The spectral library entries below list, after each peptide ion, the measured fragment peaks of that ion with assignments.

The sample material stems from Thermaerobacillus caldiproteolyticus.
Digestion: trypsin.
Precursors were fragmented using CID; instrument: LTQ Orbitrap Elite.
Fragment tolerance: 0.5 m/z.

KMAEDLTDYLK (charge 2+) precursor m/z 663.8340
348.2 75
383.2 128
384.1 104
401.2 199
402.2 62
419.2 125
423.2 195 [y3]
424.3 72 [y3 isotope]
447.3 62
520.3 63 [y4-H2O]
531.2 115
533.3 72
535.2 101
538.3 97 [y4]
543.3 76
548.3 224
549.3 102
560.1 60
566.3 142
569.3 170
570.2 71
575.2 97 [b5]
578.3 152
579.2 141
593.5 63
600.3 77
607.1 66
619.4 80
620.3 193
626.0 158
631.7 124
634.4 75
635.3 64
636.3 122
639.4 72 [y5]
643.5 68
645.4 146
646.4 557
647.4 212
652.4 82
654.4 213
655.2 999 [parent-H2O++]
752.5 133 [y6]
753.5 97
797.3 70
854.1 110
867.6 115 [y7]
868.5 67 [y7 isotope]
879.5 80
880.4 125
881.4 66
882.5 62
904.4 276 [b8]
905.4 138 [b8 isotope]
996.5 78 [y8]
1018.7 88
1067.6 402 [y9]
1068.6 247 [y9 isotope]
1069.7 153
1180.7 141 [b10]
1181.6 85
1198.6 389 [y10]
1199.7 228 [y10 isotope]
1200.8 86
Certainty: 99%